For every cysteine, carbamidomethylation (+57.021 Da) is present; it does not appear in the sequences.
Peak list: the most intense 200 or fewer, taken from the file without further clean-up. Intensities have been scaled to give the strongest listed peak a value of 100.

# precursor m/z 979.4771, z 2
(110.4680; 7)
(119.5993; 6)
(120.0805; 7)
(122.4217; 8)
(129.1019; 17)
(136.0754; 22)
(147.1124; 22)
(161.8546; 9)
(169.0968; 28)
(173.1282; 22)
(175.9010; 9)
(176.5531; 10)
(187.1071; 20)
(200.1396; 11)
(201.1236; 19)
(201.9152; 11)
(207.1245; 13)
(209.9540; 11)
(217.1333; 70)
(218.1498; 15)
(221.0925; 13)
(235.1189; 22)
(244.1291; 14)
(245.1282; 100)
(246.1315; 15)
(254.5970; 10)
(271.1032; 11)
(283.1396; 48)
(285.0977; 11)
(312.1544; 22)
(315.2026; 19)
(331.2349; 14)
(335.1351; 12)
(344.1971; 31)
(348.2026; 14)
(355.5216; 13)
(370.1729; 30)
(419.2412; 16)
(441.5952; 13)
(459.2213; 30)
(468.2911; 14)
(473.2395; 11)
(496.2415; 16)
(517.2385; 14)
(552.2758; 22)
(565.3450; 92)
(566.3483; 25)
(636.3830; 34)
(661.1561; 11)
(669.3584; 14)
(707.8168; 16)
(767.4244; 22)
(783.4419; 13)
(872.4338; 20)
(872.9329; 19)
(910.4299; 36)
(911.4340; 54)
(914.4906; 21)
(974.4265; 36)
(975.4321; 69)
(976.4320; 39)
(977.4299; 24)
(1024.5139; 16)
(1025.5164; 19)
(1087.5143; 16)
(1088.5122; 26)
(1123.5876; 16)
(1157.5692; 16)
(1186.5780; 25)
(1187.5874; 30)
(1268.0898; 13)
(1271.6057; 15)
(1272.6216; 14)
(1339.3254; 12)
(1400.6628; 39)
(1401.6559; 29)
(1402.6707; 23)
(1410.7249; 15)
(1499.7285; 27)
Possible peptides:
1) DVPFVENDQFMAPHIAK (confidence 0.99)
PTMs: none; Intensity explained: 38%; Protein match: Histidine ammonia-lyase (hutH, A0A3R7XML0); Protein positions: 468-484; Taxon: Prevotella intermedia
Interpreted peaks: y5 (565.3450) | y12 (1400.6628) | y6 (636.3830) | int(VPF) (344.1971) | b4 (459.2213) | y12 iso1 (1401.6559) | y13 (1499.7285) | y5 iso1 (566.3483) | y12 iso2 (1402.6707) | b3 (312.1544) | y7 (767.4244) | y1 (147.1124) | y8 (914.4906) | a2 (187.1071) | y15²⁺ (872.4338) | y2-NH3 (201.1236) | y9-NH3 (1025.5164) | y15²⁺ iso1 (872.9329) | y1-H2O (129.1019) | y10 (1157.5692) | int(APHI) (419.2412) | y11 (1271.6057) | y2 (218.1498) | int(PHI) (348.2026) | y3 (331.2349) | y4 (468.2911) | int(PFVE) (473.2395) | y2-H2O (200.1396) | immonium F (120.0805)

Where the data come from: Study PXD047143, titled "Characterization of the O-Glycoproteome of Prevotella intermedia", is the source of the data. Taxonomy: Prevotella intermedia ATCC 25611 = DSM 20706. Recorded for this sample: strain: ATCC 25611. The peptides result from digestion with trypsin. Instrument: Orbitrap Fusion Lumos.